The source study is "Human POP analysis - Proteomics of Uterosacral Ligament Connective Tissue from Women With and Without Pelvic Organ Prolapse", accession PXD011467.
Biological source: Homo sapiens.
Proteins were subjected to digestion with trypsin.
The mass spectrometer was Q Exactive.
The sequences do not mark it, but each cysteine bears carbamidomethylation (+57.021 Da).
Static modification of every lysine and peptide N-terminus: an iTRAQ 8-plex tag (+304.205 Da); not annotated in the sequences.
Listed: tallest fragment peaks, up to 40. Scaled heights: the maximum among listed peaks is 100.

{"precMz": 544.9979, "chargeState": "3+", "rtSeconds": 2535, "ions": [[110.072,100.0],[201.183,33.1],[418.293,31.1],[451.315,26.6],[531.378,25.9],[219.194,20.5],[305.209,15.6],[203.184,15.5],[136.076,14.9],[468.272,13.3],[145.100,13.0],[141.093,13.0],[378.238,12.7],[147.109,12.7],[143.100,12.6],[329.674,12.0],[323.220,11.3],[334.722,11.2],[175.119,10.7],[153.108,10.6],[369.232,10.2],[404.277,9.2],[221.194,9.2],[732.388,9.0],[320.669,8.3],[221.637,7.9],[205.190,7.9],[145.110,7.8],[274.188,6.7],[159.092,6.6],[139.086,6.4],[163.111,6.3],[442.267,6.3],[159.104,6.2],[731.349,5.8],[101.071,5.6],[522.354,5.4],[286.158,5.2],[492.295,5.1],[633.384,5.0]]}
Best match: LLHSLDQAK
Reliability: very high, 99%
Modifications: only the fixed ones
Molecular formula: C59[13C]14H125N19[15N]2O20
Mass error: -6.2 ppm
Share of listed intensity explained: 46%
Cleavages seen: 7 of 8
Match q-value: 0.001
Species: Homo sapiens
Order taken from the database: L5-D6
Ion assignments: 110.072 is imm(H); 418.293 is b1; 451.315 is y1; 531.378 is b2; 305.209 is cleaved tag; 378.238 is b4^2; 334.722 is b3^2; 369.232 is b4-H2O^2; 101.071 is imm(Q); 522.354 is y2; 492.295 is b6^2; 633.384 is y3-NH3